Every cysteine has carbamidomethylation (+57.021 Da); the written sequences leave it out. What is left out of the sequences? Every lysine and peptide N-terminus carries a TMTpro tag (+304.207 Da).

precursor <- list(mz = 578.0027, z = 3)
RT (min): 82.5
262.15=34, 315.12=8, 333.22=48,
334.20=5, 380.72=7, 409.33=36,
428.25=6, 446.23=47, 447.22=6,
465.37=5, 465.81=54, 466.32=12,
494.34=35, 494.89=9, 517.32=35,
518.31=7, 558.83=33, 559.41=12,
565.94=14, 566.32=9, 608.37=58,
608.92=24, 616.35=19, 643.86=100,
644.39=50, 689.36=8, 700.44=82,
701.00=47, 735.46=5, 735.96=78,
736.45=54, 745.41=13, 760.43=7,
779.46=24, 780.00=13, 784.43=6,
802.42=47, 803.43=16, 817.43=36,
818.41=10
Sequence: LEAAAGLGEVALASR
Probability: 99%
PTMs: only the fixed ones; Molecular formula: C69[13C]7H131N19[15N]2O24; Theoretical neutral mass: 1730.9851 Da; Precursor mass error: +0.7 ppm; Bond coverage: 11 of 14; Measured neutral mass: 1730.986 Da; Order not fixed by the main ion series: L1-A4
Marked peaks:
262.15=34 [y2], 315.12=8 [y3-H2O], 333.22=48 [y3],
334.20=5 [unassigned], 380.72=7 [b5++], 409.33=36 [unassigned],
428.25=6 [y4-H2O], 446.23=47 [y4], 447.22=6 [y4 isotope],
465.37=5 [unassigned], 465.81=54 [b7++], 466.32=12 [unassigned],
494.34=35 [b8++], 494.89=9 [unassigned], 517.32=35 [y5],
518.31=7 [y5 isotope], 558.83=33 [b9++], 559.41=12 [unassigned],
565.94=14 [unassigned], 566.32=9 [unassigned], 608.37=58 [b10++],
608.92=24 [unassigned], 616.35=19 [y6], 643.86=100 [b11++],
644.39=50 [unassigned], 689.36=8 [b4], 700.44=82 [b12++],
701.00=47 [unassigned], 735.46=5 [unassigned], 735.96=78 [b13++],
736.45=54 [unassigned], 745.41=13 [y7], 760.43=7 [b5],
779.46=24 [b14++], 780.00=13 [unassigned], 784.43=6 [y8-H2O],
802.42=47 [y8], 803.43=16 [y8 isotope], 817.43=36 [b6],
818.41=10 [b6 isotope]

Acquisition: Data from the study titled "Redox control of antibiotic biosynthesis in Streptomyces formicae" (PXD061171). Species: Streptomyces formicae. Conditions of this sample: material: whole-cell biomass; medium: SFM agar; time: 5 days growth. The protease here was trypsin. Precursors were fragmented using CID; instrument: Orbitrap Eclipse. Fragment m/z values are accurate only to about 0.5.